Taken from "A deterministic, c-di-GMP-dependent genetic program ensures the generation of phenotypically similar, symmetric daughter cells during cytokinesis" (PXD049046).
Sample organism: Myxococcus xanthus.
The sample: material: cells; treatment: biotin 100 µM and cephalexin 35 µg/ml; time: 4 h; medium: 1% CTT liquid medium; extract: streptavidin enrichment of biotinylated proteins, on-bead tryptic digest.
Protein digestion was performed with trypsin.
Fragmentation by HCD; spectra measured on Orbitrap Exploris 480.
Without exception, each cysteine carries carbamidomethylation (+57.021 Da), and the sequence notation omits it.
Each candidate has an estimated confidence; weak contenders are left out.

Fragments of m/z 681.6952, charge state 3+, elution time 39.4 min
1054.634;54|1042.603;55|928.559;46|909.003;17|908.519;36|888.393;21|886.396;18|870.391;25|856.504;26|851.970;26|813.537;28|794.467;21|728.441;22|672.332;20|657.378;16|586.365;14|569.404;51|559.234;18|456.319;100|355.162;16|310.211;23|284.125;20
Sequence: ATEAGELDTLNDMLLPLVK (90%)
PTMs: none
Molecular formula: C89H151N21O31S
Monoisotopic mass: 2042.0606 Da
Precursor error: +1.6 ppm
Explained intensity: 63%
Backbone bonds with an ion: 8 of 18
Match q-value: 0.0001
Peak labels: b3-H2O (284.13); int. PLV (310.21); b4-H2O (355.16); y4 (456.32); b6 (559.23); y5 (569.40); b7 (672.33); y7 (813.54); b9-H2O (870.39); b9 (888.39); y8 (928.56); y9 (1042.60)